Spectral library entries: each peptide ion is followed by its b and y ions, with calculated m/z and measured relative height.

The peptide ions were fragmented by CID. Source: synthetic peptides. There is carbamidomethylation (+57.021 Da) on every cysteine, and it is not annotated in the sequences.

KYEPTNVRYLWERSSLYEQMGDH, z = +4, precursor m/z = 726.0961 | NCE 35
211.108	2	b3(2+)
230.086	4	y4(2+)
271.104	12	y2
292.166	30	b2
294.116	6	y5(2+)
310.158	7	b5(2+)
328.125	25	y3
330.179	5	b8(3+)
367.179	4	b6(2+)
421.208	32	b3
422.228	11	b10(3+)
440.169	11	y7(2+)
441.531	14	y11(3+)
459.166	36	y4
484.254	7	b11(3+)
484.546	7	y12(3+)
496.711	10	y8(2+)
527.268	12	b12(3+)
540.227	14	y9(2+)
546.572	10	y13(3+)
576.296	16	b9(2+)
579.302	28	b13(3+)
584.267	10	y14(3+)
587.224	26	y5
608.313	14	b14(3+)
619.309	32	b5
632.838	15	b10(2+)
637.323	11	b15(3+)
638.621	56	y15(3+)
661.793	54	y11(2+)
690.655	50	y16(3+)
733.352	11	b6
761.692	13	y18(3+)
772.387	97	b18(3+)
790.399	16	b12(2+)
795.374	31	y19(3+)
819.354	35	y13(2+)
832.420	10	b7
858.753	62	b20(3+)
868.449	30	b13(2+)
870.740	999	y21(3+)
875.896	34	y14(2+)
877.760	42	b21(3+)
879.330	39	y7
916.103	519	b22(3+)
955.481	21	b15(2+)
957.428	35	y15(2+)
988.521	10	b8
992.414	22	y8
1012.023	80	b16(2+)
1035.479	8	y16(2+)
1079.446	11	y9
1142.034	28	y18(2+)
1151.584	5	b9
1158.076	55	b18(2+)
1166.478	20	y10
1192.558	4	y19(2+)
1222.106	5	b19(2+)
1241.084	7	y20(2+)
1264.668	2	b10
1287.626	5	b20(2+)
1305.606	1	y21(2+)
1316.137	12	b21(2+)
1322.579	2	y11
1451.622	5	y12

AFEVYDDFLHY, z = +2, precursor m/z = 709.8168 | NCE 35
219.113	128	b2
319.140	82	y2
348.155	265	b3
405.177	1	y6(2+)
432.224	52	y3
447.224	242	b4
486.709	57	y7(2+)
536.243	4	y8(2+)
579.293	116	y4
600.764	96	y9(2+)
610.287	146	b5
619.280	137	b10(2+)
674.298	42	y10(2+)
694.320	116	y5
725.314	35	b6
809.346	382	y6
840.341	51	b7
972.410	999	y7
987.409	27	b8
1071.478	359	y8
1100.494	62	b9
1200.521	215	y9
1237.552	40	b10
1347.589	1	y10

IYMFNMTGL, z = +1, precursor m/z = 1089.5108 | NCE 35
408.195	61	b3
421.212	46	y4
535.254	236	y5
555.264	57	b4
669.307	397	b5
682.323	405	y6
800.347	999	b6
813.363	501	y7
901.395	904	b7
958.416	670	b8
976.427	161	y8

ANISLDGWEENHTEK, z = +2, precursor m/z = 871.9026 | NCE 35
276.155	7	y2
299.171	27	b3
377.203	59	y3
386.203	79	b4
499.287	37	b5
514.262	70	y4
565.249	60	y9(2+)
614.314	151	b6
622.763	32	y10(2+)
628.305	147	y5
671.336	32	b7
679.305	60	y11(2+)
683.805	22	b12(2+)
722.821	387	y12(2+)
734.329	17	b13(2+)
757.348	234	y6
779.363	288	y13(2+)
798.850	47	b14(2+)
836.384	71	y14(2+)
857.415	82	b8
886.390	278	y7
986.458	70	b9
1072.469	167	y8
1115.500	60	b10
1129.491	999	y9
1229.543	41	b11
1244.518	642	y10
1357.602	226	y11
1366.602	116	b12
1444.634	297	y12
1467.650	64	b13
1557.718	14	y13
1596.693	85	b14

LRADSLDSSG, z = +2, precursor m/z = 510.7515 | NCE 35
163.071	145	y2
250.103	137	y3
270.192	61	b2
272.148	23	b5(2+)
341.230	21	b3
365.130	112	y4
386.203	157	b7(2+)
429.719	309	b8(2+)
456.257	181	b4
473.235	999	b9(2+)
478.214	47	y5
543.289	76	b5
565.246	44	y6
656.373	432	b6
680.273	13	y7
751.310	60	y8
771.400	625	b7
858.432	626	b8
907.412	4	y9
945.464	5	b9

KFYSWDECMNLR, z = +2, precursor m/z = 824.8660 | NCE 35
276.171	64	b2
288.203	42	y2
402.246	87	y3
414.190	2	b6(2+)
439.234	118	b3
469.197	2	y7(2+)
478.711	6	b7(2+)
526.266	81	b4
533.286	122	y4
562.237	24	y8(2+)
605.753	16	y9(2+)
624.247	5	b9(2+)
681.268	29	b10(2+)
687.284	33	y10(2+)
693.317	529	y5
712.345	173	b5
737.810	11	b11(2+)
760.818	97	y11(2+)
822.360	2	y6
827.372	6	b6
937.387	930	y7
956.415	122	b7
1116.446	46	b8
1123.466	636	y8
1210.498	999	y9
1247.486	56	b9
1361.529	42	b10
1373.561	891	y10
1474.613	72	b11
1520.630	471	y11

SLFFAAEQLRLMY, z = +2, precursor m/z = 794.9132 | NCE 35
313.122	66	y2
348.192	14	b3
412.228	1	y6(2+)
426.206	63	y3
476.750	1	y7(2+)
495.260	14	b4
512.268	2	y8(2+)
547.787	2	y9(2+)
566.297	34	b5
582.307	999	y4
582.314	999	b10(2+)
637.334	26	b6
638.856	739	b11(2+)
694.855	28	y11(2+)
695.391	195	y5
704.376	837	b12(2+)
751.397	7	y12(2+)
766.377	49	b7
823.449	45	y6
894.436	53	b8
952.492	54	y7
1007.520	159	b9
1023.529	61	y8
1094.566	39	y9
1163.621	364	b10
1241.635	23	y10
1276.705	412	b11
1388.703	5	y11
1407.745	28	b12

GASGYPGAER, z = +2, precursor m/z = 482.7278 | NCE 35
175.119	16	y1
216.098	24	b3
265.140	10	y5(2+)
273.119	18	b4
304.162	18	y2
375.182	8	y7(2+)
375.199	8	y3
418.698	441	y8(2+)
432.220	30	y4
436.183	580	b5
454.217	6	y9(2+)
529.273	999	y5
533.235	19	b6
590.257	4	b7
661.294	11	b8
692.336	80	y6
749.358	85	y7
790.337	55	b9
836.390	49	y8

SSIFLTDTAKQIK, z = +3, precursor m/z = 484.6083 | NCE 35
147.113	20	y1
175.071	54	b2
258.679	1	y4(2+)
260.197	9	y2
288.155	39	b3
294.197	1	y5(2+)
344.721	23	y6(2+)
388.255	3	y3
402.235	33	y7(2+)
435.224	33	b4
452.759	121	y8(2+)
509.301	253	y9(2+)
516.350	3	y4
548.308	19	b5
582.835	999	y10(2+)
587.388	8	y5
596.814	6	b11(2+)
639.377	626	y11(2+)
649.356	6	b6
653.356	5	b12(2+)
682.893	69	y12(2+)
688.435	128	y6
764.383	1	b7
803.462	3	y7
904.510	2	y8
1017.594	1	y9
1192.621	1	b11